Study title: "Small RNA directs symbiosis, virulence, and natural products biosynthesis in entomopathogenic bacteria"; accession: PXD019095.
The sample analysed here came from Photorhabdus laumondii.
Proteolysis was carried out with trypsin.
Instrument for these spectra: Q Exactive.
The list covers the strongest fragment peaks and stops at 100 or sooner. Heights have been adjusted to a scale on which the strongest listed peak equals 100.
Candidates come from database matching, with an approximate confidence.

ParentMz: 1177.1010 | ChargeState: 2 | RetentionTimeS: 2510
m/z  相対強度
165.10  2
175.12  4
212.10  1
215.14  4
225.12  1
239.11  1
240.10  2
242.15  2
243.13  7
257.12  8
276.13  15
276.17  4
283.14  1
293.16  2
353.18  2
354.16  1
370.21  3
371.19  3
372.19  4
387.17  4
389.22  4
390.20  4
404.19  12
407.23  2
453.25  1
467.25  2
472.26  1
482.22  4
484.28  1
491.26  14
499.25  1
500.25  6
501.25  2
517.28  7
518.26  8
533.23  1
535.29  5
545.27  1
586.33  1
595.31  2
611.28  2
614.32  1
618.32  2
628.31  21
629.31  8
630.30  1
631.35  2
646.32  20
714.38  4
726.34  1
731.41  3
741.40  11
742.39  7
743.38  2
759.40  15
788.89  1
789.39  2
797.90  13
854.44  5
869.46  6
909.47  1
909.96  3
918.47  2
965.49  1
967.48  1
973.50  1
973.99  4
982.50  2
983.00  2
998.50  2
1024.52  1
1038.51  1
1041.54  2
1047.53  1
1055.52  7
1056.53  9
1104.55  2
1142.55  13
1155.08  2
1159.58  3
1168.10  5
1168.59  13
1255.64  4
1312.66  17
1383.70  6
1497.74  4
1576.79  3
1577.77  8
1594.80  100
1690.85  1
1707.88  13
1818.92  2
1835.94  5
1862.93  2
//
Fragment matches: 175.12 is y1, 276.17 is y2, 491.26 is y4, 628.31 is y5, 741.40 is y6, 869.46 is y7, 998.50 is y8, 1055.52 is y9, 1142.55 is y10, 1255.64 is y11, 1312.66 is y12, 1383.70 is y13, 1497.74 is y14, 1594.80 is y15, 797.90 is y15++, 1707.88 is y16, 854.44 is y16++, 1835.94 is y17, 918.47 is y17++, 982.50 is y18++, 243.13 is b2, 390.20 is b3, 518.26 is b4, 646.32 is b5, 759.40 is b6, 1041.54 is b9, 1862.93 is b17, 611.28 is y5-NH3, 1576.79 is y15-H2O, 1577.77 is y15-NH3, 788.89 is y15-H2O++, 789.39 is y15-NH3++, 1690.85 is y16-NH3, 1818.92 is y17-NH3, 909.47 is y17-H2O++, 909.96 is y17-NH3++, 973.50 is y18-H2O++, 973.99 is y18-NH3++, 1047.53 is y19-NH3++, 225.12 is b2-H2O, 372.19 is b3-H2O, 500.25 is b4-H2O, 1024.52 is b9-NH3, 215.14 is a2, 618.32 is a5, 731.41 is a6, 1168.10 is p-H2O++, 1168.59 is p-NH3++, 212.10 is int(PN), 242.15 is int(QL), 257.12 is int(QQ), 276.13 is int(FQ), 283.14 is int(PNA), 353.18 is int(EQL-H2O), 370.21 is int(QQL), 371.19 is int(EQL), 389.22 is int(IFQ), 404.19 is int(FQQ), 453.25 is int(QLPN), 517.28 is int(IFQQ), 501.25 is b4-H2O iso1, 629.31 is y5 iso1, 630.30 is y5 iso2, 742.39 is y6 iso1, 743.38 is y6 iso2, 983.00 is y18++ iso1, 1056.53 is y9 iso1
Best candidate: EIFQQLPNAGLSGEQLHSQTR (99%)
Mods: none
Chemical formula: C101H161N31O34
Calculated monoisotopic mass: 2352.1822 Da
Precursor error: +2.2 ppm
Intensity explained: 90%
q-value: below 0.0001